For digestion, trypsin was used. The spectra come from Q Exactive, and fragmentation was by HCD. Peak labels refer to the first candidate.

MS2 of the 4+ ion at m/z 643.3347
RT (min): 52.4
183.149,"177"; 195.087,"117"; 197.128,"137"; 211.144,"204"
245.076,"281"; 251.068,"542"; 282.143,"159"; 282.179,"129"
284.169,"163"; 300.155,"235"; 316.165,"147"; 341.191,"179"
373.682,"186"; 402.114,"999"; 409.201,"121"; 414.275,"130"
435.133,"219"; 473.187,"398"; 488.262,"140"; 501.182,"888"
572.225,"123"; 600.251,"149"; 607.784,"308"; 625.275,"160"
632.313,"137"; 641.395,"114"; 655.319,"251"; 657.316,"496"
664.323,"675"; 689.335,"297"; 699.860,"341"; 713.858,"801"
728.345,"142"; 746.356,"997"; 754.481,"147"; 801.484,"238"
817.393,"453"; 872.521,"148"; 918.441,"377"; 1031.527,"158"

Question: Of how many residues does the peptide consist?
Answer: The peptide is 25 residues long.

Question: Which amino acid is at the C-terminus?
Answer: It is lysine (K).

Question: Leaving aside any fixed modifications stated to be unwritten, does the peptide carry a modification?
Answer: The answer is no.

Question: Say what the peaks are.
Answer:
y2+ +HK 284.17
y3+ +G 341.19
y4+ +F 488.26
y6+ +GS 632.31
y7+ +G 689.34
y8+ +G 746.36
y8++ 373.68
y9+ +A 817.39
y9++ 409.20
y10+ +T 918.44
y11+ +L 1031.53
b2+ +LP 211.14
b3+ +A 282.18
b12++ 664.32
b13++ +V 713.86
y8-H2O+ 728.35
b12-H2O++ 655.32
a2+ 183.15
int GH 195.09
int PAF 316.17

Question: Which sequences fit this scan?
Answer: {"LPAFFENLGHSNVILTAGGGSFGHK": "99%"}

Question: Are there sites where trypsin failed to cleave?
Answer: Missed cleavages: none.